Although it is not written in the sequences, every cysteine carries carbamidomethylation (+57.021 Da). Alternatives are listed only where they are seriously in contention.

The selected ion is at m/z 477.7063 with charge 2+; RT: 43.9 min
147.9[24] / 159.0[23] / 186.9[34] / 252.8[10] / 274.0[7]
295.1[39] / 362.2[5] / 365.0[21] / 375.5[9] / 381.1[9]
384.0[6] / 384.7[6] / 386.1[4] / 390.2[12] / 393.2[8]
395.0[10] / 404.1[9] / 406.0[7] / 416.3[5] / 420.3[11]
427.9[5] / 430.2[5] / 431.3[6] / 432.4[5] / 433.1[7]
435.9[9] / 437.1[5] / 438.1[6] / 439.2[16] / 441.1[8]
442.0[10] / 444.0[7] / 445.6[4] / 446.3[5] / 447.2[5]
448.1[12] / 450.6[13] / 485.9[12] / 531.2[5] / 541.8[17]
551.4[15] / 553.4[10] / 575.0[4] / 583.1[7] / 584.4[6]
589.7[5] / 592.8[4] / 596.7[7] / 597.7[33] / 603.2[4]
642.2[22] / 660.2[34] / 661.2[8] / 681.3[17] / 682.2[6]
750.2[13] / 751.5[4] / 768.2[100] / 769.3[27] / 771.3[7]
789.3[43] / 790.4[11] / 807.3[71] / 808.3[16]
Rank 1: DASKEEFE [high, 99%]
Monoisotopic mass: 953.3978 Da
Precursor error: +0.3 ppm
Matched intensity: 60%
Cleavages seen: 6 of 7
Protein match: Endoplasmic reticulum chaperone BiP (bip1, P36604)
Location: 616-623
Taxon: Schizosaccharomyces pombe
Measured neutral mass: 953.398 Da
Order taken from the database: K4-E5
Annotation: 147.9 = y1 +E; 295.1 = y2 +F; 681.3 = y5 +KEE; 768.2 = y6 +S; 384.7 = y6++; 420.3 = y7++ +A; 186.9 = b2 +DA; 274.0 = b3 +S; 531.2 = b5 +KE; 660.2 = b6 +E; 807.3 = b7 +F; 404.1 = b7++; 406.0 = y3-H2O; 750.2 = y6-H2O; 642.2 = b6-H2O; 789.3 = b7-H2O; 159.0 = a2; 661.2 = b6 isotope; 682.2 = y5 isotope; 769.3 = y6 isotope; 790.4 = b7-H2O isotope; 808.3 = b7 isotope

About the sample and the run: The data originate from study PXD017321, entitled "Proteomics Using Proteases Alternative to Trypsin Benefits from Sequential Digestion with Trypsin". The material is from Schizosaccharomyces pombe OY26. Sample details: strain: oy26; material: whole cell lysate; extract: in-gel digest with AspN. Enzyme used for proteolysis: Asp-N. Note that the data were acquired on LTQ Orbitrap Elite with CID fragmentation. Low-resolution MS/MS; allow 0.5 m/z on fragment masses.